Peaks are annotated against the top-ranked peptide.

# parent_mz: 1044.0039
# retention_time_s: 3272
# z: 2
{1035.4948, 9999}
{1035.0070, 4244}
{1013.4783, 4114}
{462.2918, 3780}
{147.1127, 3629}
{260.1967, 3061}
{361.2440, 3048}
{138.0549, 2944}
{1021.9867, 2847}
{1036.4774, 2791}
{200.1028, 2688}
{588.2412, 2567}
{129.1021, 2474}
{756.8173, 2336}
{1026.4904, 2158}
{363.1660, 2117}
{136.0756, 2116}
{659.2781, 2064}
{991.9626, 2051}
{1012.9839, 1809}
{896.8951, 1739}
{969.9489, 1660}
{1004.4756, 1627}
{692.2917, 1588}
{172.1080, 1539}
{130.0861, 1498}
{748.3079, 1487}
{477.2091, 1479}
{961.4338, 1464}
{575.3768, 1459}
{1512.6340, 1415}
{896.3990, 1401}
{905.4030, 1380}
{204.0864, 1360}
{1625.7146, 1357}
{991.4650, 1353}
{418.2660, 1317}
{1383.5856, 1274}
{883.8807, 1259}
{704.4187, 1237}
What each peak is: 147.1127 y1 +K, 260.1967 y2 +L, 361.2440 y3 +T, 462.2918 y4 +T, 575.3768 y5 +I, 704.4187 y6 +E, 200.1028 b2 +QA, 363.1660 b3 +Y, 477.2091 b4 +N, 1383.5856 b12, 1512.6340 b13 +E, 1625.7146 b14 +I, 129.1021 y1-H2O, 130.0861 y1-NH3, 588.2412 b5-NH3, 659.2781 b6-NH3, 1013.4783 b9-H2O, 172.1080 a2, 1035.0070 precursor-H2O++, 1035.4948 precursor-NH3++, 136.0756 imm Y
Call: QAYNQAQNINTDEITTLK + a sodium ion in place of a proton (+21.982 Da) (site open)
Conf.: fairly confident, 90%
Alternatives: none
Species: Dicentrarchus labrax

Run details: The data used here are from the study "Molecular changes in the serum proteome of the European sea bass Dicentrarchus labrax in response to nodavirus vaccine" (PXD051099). Organism(s): Dicentrarchus labrax. The peptides result from digestion with trypsin. MS instrument: Orbitrap Exploris 480.